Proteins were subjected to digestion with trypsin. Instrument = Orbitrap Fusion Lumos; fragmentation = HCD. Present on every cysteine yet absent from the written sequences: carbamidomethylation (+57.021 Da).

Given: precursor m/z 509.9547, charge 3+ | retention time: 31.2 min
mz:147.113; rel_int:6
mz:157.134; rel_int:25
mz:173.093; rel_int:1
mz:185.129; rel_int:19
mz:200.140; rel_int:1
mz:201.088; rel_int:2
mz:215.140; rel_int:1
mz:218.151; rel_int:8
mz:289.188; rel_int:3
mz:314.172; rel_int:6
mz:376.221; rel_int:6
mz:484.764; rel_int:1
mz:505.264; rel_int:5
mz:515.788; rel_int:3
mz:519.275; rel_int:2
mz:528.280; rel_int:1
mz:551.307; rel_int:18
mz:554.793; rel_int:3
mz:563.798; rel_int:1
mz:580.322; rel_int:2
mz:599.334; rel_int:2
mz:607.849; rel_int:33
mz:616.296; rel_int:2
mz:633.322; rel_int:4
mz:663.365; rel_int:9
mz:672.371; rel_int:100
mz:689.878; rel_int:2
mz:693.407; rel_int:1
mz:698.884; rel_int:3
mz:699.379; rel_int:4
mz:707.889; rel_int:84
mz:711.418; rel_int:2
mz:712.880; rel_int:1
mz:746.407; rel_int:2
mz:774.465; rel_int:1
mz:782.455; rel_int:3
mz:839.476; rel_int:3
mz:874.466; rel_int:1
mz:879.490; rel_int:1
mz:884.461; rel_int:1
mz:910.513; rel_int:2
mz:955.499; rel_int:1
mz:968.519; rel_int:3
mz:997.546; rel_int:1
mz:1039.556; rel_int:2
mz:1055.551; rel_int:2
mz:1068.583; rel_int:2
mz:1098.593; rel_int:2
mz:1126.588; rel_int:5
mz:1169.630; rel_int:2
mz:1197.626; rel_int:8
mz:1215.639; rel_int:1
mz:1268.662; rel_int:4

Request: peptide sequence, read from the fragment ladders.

Converting the precursor at m/z 509.9547 (3+) to neutral mass gives 1526.842 Da.

y ladder (C-terminus first), start = water + proton (19.018):
y1 147.113: +128.095 = K
y2 218.151: +71.038 = A
y3 289.188: +71.037 = A
y4 376.221: +87.033 = S
y5 505.264: +129.043 = E
y6 633.322: +128.058 = Q
y7 746.407: +113.085 = L/I
y8 874.466: +128.059 = Q
Delta (MH+ - last y): 653.38 = an unresolved gap

From the N-terminus, the b series, with one proton (1.007) as its origin:
b2 185.129: +184.122 = a gap that fits A + L/I (order open)
b3 314.172: +129.043 = E
b 782.455: +468.283 = an unresolved gap

Between the cleavages of b 314.172 and y 874.466, by the precursor mass: 340.22 = an unresolved gap

What the steps support is (184.122 Da)E(340.22 Da)QLQESAAK; they leave the rest open. Each L may be isoleucine.

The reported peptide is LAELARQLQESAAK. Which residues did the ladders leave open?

LA weighs 184.121, for the gap of 184.122.
LAR weighs 340.222, for the gap of 340.22.
Its calculated mass is 1526.842 Da, and the precursor gives 1526.842.

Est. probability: 0.99
Peak assignments: 147.11 = y1, 218.15 = y2, 289.19 = y3, 376.22 = y4, 505.26 = y5, 633.32 = y6, 746.41 = y7, 874.47 = y8, 515.79 = y9^2, 551.31 = y10^2, 607.85 = y11^2, 672.37 = y12^2, 707.89 = y13^2, 185.13 = b2, 314.17 = b3, 782.46 = b7, 200.14 = y2-18, 616.30 = y6-17, 599.33 = y11-17^2, 663.37 = y12-18^2, 698.88 = y13-18^2, 699.38 = y13-17^2, 157.13 = a2, 173.09 = internal-AE-28, 201.09 = internal-AE